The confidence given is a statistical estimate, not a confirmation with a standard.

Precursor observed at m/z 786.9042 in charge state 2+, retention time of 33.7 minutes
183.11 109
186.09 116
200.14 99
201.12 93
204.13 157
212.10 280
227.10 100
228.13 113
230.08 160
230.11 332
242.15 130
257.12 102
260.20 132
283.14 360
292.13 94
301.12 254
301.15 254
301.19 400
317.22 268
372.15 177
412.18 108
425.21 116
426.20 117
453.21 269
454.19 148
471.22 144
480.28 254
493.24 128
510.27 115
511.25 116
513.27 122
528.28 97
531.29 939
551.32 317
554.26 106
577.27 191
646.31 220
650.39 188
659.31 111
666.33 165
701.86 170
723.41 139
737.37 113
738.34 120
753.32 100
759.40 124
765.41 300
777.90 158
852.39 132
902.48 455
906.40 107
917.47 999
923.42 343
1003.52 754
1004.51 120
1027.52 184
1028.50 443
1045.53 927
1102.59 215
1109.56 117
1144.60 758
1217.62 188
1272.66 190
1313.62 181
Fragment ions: 242.15: b3, 257.12: internal-AAN, 260.20: y2, 292.13: internal-AYG, 301.12: internal-AND, 317.22: y3, 372.15: internal-AAND, 453.21: b5-H2O, 454.19: b5-NH3, 471.22: b5, 480.28: y4, 551.32: y5, 650.39: y6, 666.33: y12++, 701.86: y13++, 737.37: y14++, 765.41: y7, 777.90: parent-H2O++, 902.48: y8, 906.40: b9-NH3, 923.42: b9, 1003.52: y9, 1102.59: y10, 1217.62: y11, 1313.62: b13
Leading candidate: VAANDVTHDVAYGIK
P(correct): 0.99
Calculated monoisotopic mass: 1571.7944 Da; Precursor mass error: -0.3 ppm; Matched intensity: 37%; Precursor neutral mass: 1571.794 Da

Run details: Biological source: Chlorobaculum tepidum TLS. Experimental condition: material: extracellular sulfur globules; time: 40 hours post incubation. Peptides were generated by digestion with trypsin. Fragmentation technique: HCD.